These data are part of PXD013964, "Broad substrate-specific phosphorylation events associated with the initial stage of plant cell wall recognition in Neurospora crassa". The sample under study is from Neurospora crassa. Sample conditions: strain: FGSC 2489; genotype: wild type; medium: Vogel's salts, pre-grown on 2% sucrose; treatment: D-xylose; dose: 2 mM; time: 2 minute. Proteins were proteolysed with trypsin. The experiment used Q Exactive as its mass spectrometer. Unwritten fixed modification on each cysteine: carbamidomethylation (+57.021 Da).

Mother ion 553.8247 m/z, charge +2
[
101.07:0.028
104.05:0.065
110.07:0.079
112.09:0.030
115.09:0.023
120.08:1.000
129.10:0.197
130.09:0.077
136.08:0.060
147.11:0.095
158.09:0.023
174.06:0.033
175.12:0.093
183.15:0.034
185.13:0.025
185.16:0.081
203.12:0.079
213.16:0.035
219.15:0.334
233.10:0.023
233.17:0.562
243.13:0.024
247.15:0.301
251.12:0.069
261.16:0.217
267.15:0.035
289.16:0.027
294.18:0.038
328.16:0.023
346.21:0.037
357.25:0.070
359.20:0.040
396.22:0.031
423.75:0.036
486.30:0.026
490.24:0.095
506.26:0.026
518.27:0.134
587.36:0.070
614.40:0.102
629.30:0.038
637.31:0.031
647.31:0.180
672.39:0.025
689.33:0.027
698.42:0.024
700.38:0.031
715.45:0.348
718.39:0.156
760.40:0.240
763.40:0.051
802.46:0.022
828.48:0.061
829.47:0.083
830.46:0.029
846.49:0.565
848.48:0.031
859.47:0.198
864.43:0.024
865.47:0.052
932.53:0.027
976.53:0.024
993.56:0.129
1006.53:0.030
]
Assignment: LFMTTRPLK
Conf.: confident, 99%
Other contenders: none
Modifications: none
Formula: C51H87N13O12S
Precursor mass error: +2.8 ppm
Explained intensity: 56%
Protein: Tryptophan--tRNA ligase, cytoplasmic (trp-5, Q1K6W9)
Position in protein: 418-426
Organism: Neurospora crassa
Assignments:
[
101.07:0.028 (?)
104.05:0.065 (imm M)
110.07:0.079 (?)
112.09:0.030 (imm R-NH3)
115.09:0.023 (?)
120.08:1.000 (imm F)
129.10:0.197 (y1-H2O)
130.09:0.077 (y1-NH3)
136.08:0.060 (?)
147.11:0.095 (y1)
158.09:0.023 (?)
174.06:0.033 (?)
175.12:0.093 (?)
183.15:0.034 (?)
185.13:0.025 (?)
185.16:0.081 (?)
203.12:0.079 (?)
213.16:0.035 (?)
219.15:0.334 (?)
233.10:0.023 (int MT)
233.17:0.562 (a2)
243.13:0.024 (?)
247.15:0.301 (?)
251.12:0.069 (?)
261.16:0.217 (b2)
267.15:0.035 (?)
289.16:0.027 (?)
294.18:0.038 (?)
328.16:0.023 (?)
346.21:0.037 (?)
357.25:0.070 (y3)
359.20:0.040 (int TTR)
396.22:0.031 (?)
423.75:0.036 (y7^2)
486.30:0.026 (?)
490.24:0.095 (int MTTR)
506.26:0.026 (?)
518.27:0.134 (?)
587.36:0.070 (?)
614.40:0.102 (y5)
629.30:0.038 (?)
637.31:0.031 (?)
647.31:0.180 (?)
672.39:0.025 (?)
689.33:0.027 (?)
698.42:0.024 (y6-NH3)
700.38:0.031 (?)
715.45:0.348 (y6)
718.39:0.156 (?)
760.40:0.240 (?)
763.40:0.051 (?)
802.46:0.022 (?)
828.48:0.061 (y7-H2O)
829.47:0.083 (y7-NH3)
830.46:0.029 (?)
846.49:0.565 (y7)
848.48:0.031 (?)
859.47:0.198 (?)
864.43:0.024 (?)
865.47:0.052 (?)
932.53:0.027 (?)
976.53:0.024 (y8-NH3)
993.56:0.129 (y8)
1006.53:0.030 (?)
]